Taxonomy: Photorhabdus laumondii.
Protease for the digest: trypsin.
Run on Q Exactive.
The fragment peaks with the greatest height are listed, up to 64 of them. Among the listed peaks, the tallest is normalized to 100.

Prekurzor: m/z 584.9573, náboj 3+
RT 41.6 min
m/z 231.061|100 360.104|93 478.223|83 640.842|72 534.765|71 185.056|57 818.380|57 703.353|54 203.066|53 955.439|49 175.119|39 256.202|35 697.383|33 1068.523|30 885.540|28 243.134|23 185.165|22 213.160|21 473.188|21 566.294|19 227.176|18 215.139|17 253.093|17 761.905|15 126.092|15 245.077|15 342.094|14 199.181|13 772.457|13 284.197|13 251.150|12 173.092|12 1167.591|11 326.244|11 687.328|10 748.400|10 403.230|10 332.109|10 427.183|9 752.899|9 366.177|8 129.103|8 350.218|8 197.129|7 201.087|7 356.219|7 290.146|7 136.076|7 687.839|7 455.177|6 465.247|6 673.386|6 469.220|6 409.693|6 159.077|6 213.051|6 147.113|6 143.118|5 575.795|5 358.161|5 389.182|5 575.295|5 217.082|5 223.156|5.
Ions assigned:
ion	m/z
b2	231.061
b3	360.104
y7++	478.223
y10++	640.842
y8++	534.765
y6	818.380
y5	703.353
a2	203.066
y7	955.439
y1	175.119
y11++	697.383
y8	1068.523
EL internal	243.134
IV-CO internal	185.165
IV internal	213.160
b4	473.188
y4	566.294
LI internal	227.176
EL-CO internal	215.139
HD internal	253.093
y12++	761.905
DE internal	245.077
b3-H2O	342.094
LI-CO internal	199.181
LH internal	251.150
y9	1167.591
LIV internal	326.244
y3	403.230
a3	332.109
y12-H2O++	752.899
LHD internal	366.177
VLH internal	350.218
ELI internal	356.219
y2	290.146
immonium Y	136.076
b4-H2O	455.177
VLHD internal	465.247
y7-H2O++	469.220
y6++	409.693
b2-H2O	213.051
y9-H2O++ iso1	575.795
DEL internal	358.161
y9-H2O++	575.295
DE-CO internal	217.082
LH-CO internal	223.156
Sequences that fit:
- DDELIVLHDHYLDR | 99%
Modified residues: none
Formula: C77H117N21O26
Monoisotopic mass: 1751.8479 Da
Mass error: +1.3 ppm
Intensity explained: 81%
Cleavages seen: 12 of 13
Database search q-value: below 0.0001
Protein: glycerophosphodiester phosphodiesterase (glpQ, A0A6L9JQF9)
Species: Photorhabdus laumondii
Observed mass: 1751.850 Da
Order not fixed by the main ion series: none